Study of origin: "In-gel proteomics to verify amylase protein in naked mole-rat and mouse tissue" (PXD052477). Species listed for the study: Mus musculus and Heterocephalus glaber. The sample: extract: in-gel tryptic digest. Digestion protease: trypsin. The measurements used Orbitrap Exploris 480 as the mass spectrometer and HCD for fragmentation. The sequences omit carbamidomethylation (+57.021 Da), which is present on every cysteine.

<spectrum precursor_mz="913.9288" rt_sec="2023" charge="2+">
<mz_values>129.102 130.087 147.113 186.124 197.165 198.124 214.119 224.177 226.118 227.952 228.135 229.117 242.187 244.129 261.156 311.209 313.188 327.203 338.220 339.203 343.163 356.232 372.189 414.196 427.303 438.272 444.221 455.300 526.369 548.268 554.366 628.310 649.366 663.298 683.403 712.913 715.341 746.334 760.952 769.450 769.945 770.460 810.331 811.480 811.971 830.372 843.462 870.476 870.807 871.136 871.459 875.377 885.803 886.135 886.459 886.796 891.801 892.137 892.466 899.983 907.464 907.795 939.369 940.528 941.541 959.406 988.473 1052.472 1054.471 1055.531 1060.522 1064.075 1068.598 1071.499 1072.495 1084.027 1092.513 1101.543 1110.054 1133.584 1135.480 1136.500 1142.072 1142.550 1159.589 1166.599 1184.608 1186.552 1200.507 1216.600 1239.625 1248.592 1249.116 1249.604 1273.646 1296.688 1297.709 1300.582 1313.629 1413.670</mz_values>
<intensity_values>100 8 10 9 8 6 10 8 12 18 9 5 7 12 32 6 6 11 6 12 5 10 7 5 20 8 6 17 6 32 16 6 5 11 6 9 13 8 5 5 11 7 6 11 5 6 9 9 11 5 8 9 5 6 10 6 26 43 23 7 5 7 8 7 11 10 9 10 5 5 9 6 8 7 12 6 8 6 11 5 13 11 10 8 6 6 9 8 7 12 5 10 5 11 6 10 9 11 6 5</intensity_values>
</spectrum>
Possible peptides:
1. VENALNNLEDSPSPGDR (confidence 0.90)
PTMs: none
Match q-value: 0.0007
Neutral mass: 1825.843 Da
Matched peaks: 229.117 b2+; 343.163 b3+; 414.196 b4+; 444.221 y4+; 628.310 y6+; 715.341 y7+; 830.372 y8+; 959.406 y9+; 1054.471 y10-H2O+; 1072.495 y10+; 1186.552 y11+; 1300.582 y12+; 1413.670 y13+